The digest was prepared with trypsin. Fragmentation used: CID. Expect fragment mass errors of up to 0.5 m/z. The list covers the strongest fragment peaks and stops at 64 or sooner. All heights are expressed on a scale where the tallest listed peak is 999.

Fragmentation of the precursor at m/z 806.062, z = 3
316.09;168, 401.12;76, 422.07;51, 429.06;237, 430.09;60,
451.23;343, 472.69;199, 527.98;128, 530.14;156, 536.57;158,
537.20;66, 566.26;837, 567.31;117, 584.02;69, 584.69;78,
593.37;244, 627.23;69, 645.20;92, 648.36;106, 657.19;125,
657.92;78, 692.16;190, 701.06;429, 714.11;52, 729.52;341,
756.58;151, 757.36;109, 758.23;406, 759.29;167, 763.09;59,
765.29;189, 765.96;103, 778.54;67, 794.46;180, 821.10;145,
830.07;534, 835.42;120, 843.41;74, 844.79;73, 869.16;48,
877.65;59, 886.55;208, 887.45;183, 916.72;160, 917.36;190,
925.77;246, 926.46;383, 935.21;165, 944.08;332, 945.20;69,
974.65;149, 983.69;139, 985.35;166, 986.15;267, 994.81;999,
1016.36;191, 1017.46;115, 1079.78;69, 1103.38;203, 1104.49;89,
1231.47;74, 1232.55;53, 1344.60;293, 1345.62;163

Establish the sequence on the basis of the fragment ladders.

The precursor ion (m/z 806.062, charge 3+) has a neutral mass of 2415.164 Da.

y series read C-terminus first; origin at water plus a proton (19.018):
y1 451.23: +432.21 = K(+304.21)
y2 566.26: +115.03 = D
y3 729.52: +163.26 = Y
y4 843.41: +113.89 = N
From: last y ion; to: whole peptide (MH+); difference: 1572.76 = an unread stretch

b ions read from the N-terminal end; the starting point is a proton (1.007):
b ion 316.09: +315.08 = perhaps E + W (order unknown)
b ion 429.06: +112.97 = L/I
b ion 530.14: +101.08 = T
b ion 645.20: +115.06 = D
b ion 758.23: +113.03 = L/I
b ion 1016.36: +258.13 = a mass that would fit E + E
b ion 1103.38: +87.02 = S
b ion 1231.47: +128.09 = Q
b ion 1344.60: +113.13 = L/I

Across the two ladders, b 1344.60 to the complement of y 843.41: 229.17 = perhaps D + N, or Q + T (order unknown)

So far the sequence reads [315.08 Da]LTDL[258.13 Da]SQL[229.17 Da]NYDK[iTRAQ8plex], with masses in place of the unread parts. L is written for L/I.

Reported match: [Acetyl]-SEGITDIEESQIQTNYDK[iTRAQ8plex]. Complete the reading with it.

Gap 315.08 -> [Acetyl]-SEG (315.107)
Gap 258.13 -> EE (258.085)
Gap 229.17 -> QT (229.106)
Total: 2415.160 Da calculated, 2415.164 Da from the precursor.

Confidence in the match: almost certain, 99%
Interpreted peaks:
* 316.09 = b3
* 401.12 = a4
* 422.07 = y4++
* 429.06 = b4
* 430.09 = b4 isotope
* 451.23 = y1
* 472.69 = y5++
* 530.14 = b5
* 566.26 = y2
* 567.31 = y2 isotope
* 593.37 = y7++
* 627.23 = b6-H2O
* 645.20 = b6
* 657.19 = y8++
* 701.06 = y9++
* 729.52 = y3
* 758.23 = b7
* 759.29 = b7 isotope
* 765.29 = y10++
* 778.54 = b14-H2O++
* 830.07 = y11++
* 835.42 = b15-H2O++
* 843.41 = y4
* 886.55 = y12++
* 925.77 = b16++
* 944.08 = y13++
* 983.69 = b17++
* 994.81 = y14++
* 1016.36 = b9
* 1017.46 = b9 isotope
* 1079.78 = y16++
* 1103.38 = b10
* 1104.49 = b10 isotope
* 1231.47 = b11
* 1232.55 = b11 isotope
* 1344.60 = b12
* 1345.62 = b12 isotope